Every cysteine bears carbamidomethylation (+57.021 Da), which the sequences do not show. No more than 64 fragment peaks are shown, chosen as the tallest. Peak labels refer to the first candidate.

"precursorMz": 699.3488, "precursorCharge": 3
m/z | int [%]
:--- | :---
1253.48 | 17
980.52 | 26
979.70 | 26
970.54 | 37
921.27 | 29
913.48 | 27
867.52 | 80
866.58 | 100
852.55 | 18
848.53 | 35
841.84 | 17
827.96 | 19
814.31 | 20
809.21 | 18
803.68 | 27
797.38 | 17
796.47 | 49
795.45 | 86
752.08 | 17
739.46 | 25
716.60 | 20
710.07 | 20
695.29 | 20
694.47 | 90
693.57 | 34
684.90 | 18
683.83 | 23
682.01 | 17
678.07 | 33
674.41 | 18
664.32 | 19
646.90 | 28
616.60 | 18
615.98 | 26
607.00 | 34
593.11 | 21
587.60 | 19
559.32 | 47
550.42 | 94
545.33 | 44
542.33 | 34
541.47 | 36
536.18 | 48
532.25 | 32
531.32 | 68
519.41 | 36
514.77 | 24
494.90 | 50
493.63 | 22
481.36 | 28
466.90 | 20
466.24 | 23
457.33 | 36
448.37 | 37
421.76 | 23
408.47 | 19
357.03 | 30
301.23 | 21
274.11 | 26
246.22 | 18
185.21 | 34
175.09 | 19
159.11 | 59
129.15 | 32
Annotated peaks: [(175.09, "y1 +R"), (274.11, "y2 +V"), (531.32, "y5 +GEA"), (694.47, "y6 +Y"), (795.45, "y7 +T"), (866.58, "y8 +A"), (979.70, "y9 +L"), (683.83, "y12^2 +LSW"), (674.41, "b6"), (559.32, "b10^2"), (615.98, "b11^2 +L"), (481.36, "y9-H2O^2"), (913.48, "b9-H2O"), (550.42, "b10-H2O^2"), (607.00, "b11-H2O^2"), (457.33, "b9-H2O^2 or y4-NH3"), (466.24, "b4 or b9^2"), (693.57, "parent-H2O^3"), (159.11, "imm. W"), (532.25, "y5 13C"), (695.29, "y6 13C"), (796.47, "y7 13C")]
Proposed peptide: EQHAAHGLSWLATYGEAVR - 99%
Formula: C93H138N28O28; Precursor mass error: +0.5 ppm; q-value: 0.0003; Precursor neutral mass: 2095.025 Da; Stretches of unproven order: E1-H6, L8-W10, G15-A17

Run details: Sample origin: Methylorubrum extorquens PA1. Sample conditions: strain: PA1; material: bacterial cells. Enzyme: trypsin. Spectra from Orbitrap Fusion, fragmentation method HCD. MS2 resolution: low (0.5 m/z tolerance).